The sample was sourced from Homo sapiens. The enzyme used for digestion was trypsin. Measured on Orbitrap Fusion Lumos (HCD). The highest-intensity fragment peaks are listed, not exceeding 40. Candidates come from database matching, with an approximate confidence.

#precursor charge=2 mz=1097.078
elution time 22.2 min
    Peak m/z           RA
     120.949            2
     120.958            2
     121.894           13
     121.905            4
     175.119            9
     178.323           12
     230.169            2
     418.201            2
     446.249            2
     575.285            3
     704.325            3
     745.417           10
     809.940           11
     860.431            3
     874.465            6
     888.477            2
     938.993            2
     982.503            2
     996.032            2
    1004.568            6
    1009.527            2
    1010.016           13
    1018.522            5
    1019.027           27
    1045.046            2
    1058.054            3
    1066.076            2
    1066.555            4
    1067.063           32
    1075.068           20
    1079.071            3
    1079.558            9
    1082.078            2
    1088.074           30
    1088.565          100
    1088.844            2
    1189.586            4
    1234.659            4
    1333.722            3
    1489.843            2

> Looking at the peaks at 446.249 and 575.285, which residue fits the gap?
It works out to 129.036, which fits glutamate (E) (residue mass 129.043).

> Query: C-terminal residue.
Arginine, R.

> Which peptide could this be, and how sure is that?
1. [TMT6plex]-SEEERVTETQK[TMT6plex]NER, 0.99

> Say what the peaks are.
175.12: y1+ | 230.17: intact tag | 418.20: y3+ | 446.25: b2+ | 575.29: b3+ | 704.33: b4+ | 745.42: y10++ | 809.94: y11++ | 860.43: b5+ | 874.47: y12++ | 888.48: b11++ | 938.99: y13++ | 1004.57: y6+ | 1010.02: b13++ | 1088.07: prec-H2O++ | 1088.57: prec-NH3++ | 1189.59: b8+ | 1234.66: y8+ | 1333.72: y9+ | 1489.84: y10+

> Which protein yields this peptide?
Radixin (RDX, P35241), residues 510 to 523.

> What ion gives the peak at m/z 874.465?
Ion: y12++. m/z: 874.465. Corresponds to the last 12 residues (EERVTETQKNER), charge 2+.

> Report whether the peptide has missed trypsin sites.
2 found, after R5 and K11.

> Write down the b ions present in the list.
b2, b3, b4, b5, b8, b11 and b13.